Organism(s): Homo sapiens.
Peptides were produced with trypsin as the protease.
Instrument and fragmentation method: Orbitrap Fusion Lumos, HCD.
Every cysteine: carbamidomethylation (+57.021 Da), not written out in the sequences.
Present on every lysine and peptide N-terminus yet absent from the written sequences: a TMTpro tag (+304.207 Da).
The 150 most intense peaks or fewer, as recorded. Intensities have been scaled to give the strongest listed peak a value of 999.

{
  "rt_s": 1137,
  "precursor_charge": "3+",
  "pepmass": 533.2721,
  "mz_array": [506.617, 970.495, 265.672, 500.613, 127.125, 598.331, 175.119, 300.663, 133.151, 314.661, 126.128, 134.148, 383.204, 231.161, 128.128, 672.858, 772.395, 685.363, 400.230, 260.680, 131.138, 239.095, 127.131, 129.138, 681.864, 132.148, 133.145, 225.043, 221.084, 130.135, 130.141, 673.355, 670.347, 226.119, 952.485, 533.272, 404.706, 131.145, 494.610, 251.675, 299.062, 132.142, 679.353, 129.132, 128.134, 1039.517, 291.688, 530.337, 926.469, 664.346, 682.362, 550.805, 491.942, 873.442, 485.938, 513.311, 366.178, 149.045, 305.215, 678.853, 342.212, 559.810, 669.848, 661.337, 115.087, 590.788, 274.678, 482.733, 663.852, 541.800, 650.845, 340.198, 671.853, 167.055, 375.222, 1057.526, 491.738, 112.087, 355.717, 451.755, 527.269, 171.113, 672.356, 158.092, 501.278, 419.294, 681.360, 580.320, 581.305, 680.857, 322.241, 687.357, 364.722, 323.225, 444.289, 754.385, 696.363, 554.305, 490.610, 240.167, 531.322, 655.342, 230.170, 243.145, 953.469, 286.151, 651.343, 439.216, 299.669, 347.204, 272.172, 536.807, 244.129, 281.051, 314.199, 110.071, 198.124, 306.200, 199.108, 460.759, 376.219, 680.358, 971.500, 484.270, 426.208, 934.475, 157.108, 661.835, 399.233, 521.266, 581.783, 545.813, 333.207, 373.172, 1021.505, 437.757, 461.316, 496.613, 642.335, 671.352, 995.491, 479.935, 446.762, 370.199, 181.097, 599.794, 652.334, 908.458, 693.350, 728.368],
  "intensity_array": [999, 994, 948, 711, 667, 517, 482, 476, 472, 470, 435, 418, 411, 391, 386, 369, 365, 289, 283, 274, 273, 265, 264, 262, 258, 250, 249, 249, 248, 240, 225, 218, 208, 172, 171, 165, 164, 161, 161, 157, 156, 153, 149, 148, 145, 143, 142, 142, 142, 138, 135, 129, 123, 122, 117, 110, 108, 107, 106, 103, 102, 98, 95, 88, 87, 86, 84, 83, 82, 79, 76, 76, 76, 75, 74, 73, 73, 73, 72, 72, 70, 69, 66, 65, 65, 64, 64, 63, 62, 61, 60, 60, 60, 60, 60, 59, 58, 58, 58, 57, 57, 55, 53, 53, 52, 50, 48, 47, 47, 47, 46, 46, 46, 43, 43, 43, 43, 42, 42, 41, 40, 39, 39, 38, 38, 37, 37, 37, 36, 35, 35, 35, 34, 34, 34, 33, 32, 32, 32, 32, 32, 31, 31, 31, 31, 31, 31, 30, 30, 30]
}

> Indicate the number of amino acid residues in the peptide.
Residue count: 11.

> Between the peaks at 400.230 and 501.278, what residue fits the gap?
For a gap of 101.048, the match is threonine (T), with residue mass 101.048.

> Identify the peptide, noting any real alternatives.
RS(ph)PTSSPTPQR
Assignment confidence: 0.99
Other contenders: none

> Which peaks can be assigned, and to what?
970.495 y9 | 265.672 b2-H3PO4++ | 500.613 precursor-H3PO4+++ | 127.125 tag reporter | 598.331 y5 | 175.119 y1 | 133.151 tag reporter | 314.661 b2++ | 126.128 tag reporter | 134.148 tag reporter | 383.204 y3-NH3 | 231.161 b1++ | 128.128 tag reporter | 772.395 y7 | 685.363 y6 | 400.230 y3 | 131.138 tag reporter | 127.131 tag reporter | 129.138 tag reporter | 132.148 tag reporter | 133.145 tag reporter | 130.135 tag reporter | 130.141 tag reporter | 226.119 int PQ | 952.485 y9-H2O | 533.272 precursor+++ | 404.706 b4-H2O++ | 131.145 tag reporter | 132.142 tag reporter | 129.132 tag reporter | 128.134 tag reporter | 1039.517 y10-H3PO4 | 530.337 b2-H3PO4 | 550.805 b8-H3PO4++ | 873.442 y8 | 305.215 intact tag | 590.788 b8-H2O++ | 491.738 b6-H2O++ | 112.087 imm R-NH3 | 451.755 b6-H3PO4++ | 527.269 precursor-H2O+++ | 171.113 int PT-CO | 158.092 y1-NH3 | 501.278 y4 | 580.320 y5-H2O | 581.305 y5-NH3 | 364.722 b4-H3PO4++ | 754.385 y7-H2O | 953.469 y9-NH3 | 286.151 y2-NH3 | 299.669 y5++ | 314.199 b3-H3PO4++ | 198.124 int PQ-CO | 199.108 int PT | 971.500 y9 13C | 157.108 y1-H2O | 373.172 int PTSS | 461.316 b1 | 181.097 int PT-H2O | 599.794 b8++

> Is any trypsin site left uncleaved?
1 missed, following R1.